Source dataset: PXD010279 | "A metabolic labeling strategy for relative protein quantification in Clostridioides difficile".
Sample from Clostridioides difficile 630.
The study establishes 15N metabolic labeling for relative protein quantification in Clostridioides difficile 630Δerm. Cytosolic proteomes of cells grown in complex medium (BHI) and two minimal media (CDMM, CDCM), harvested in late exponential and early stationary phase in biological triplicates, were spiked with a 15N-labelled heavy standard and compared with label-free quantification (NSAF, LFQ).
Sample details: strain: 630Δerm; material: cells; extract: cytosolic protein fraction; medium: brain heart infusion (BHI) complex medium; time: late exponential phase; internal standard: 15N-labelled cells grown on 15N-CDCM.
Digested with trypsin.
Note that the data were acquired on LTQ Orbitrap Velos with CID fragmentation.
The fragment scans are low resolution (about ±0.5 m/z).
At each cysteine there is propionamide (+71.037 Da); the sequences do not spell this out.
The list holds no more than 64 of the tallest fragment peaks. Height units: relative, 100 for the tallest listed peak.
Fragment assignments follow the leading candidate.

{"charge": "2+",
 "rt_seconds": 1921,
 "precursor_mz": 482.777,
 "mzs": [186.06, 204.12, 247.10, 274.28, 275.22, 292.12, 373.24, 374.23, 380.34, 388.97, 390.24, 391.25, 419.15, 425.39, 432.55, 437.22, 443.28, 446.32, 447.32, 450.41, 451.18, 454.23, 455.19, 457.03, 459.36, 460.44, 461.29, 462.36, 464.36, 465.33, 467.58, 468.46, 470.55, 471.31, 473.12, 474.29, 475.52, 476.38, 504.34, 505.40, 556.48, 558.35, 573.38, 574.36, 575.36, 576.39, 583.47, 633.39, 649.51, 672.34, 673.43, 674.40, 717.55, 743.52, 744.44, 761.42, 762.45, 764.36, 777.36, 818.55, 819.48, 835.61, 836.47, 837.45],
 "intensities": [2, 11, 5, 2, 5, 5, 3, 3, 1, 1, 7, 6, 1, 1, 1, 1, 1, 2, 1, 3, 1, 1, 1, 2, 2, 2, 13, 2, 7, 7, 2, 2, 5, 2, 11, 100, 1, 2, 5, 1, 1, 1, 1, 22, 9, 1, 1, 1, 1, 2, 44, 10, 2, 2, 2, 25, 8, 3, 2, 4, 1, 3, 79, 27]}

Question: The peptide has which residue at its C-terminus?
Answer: Residue: lysine (K).

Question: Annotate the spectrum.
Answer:
204.12	y2
390.24	y4
461.29	y5
574.36	y6
673.43	y7
836.47	y8
292.12	b2
391.25	b3
504.34	b4
761.42	b7
275.22	b2-NH3
374.23	b3-NH3
744.44	b7-NH3
462.36	y5 isotope
505.40	b4 isotope
674.40	y7 isotope
762.45	b7 isotope
837.45	y8 isotope

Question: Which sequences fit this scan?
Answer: {"KYVLAGEGK": "99%"}

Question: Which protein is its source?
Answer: Enolase (eno, Q181T5), residues 255 to 263.

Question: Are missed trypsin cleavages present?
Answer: n = 1; after K1.

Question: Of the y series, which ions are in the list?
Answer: y2, y4, y5, y6, y7 and y8.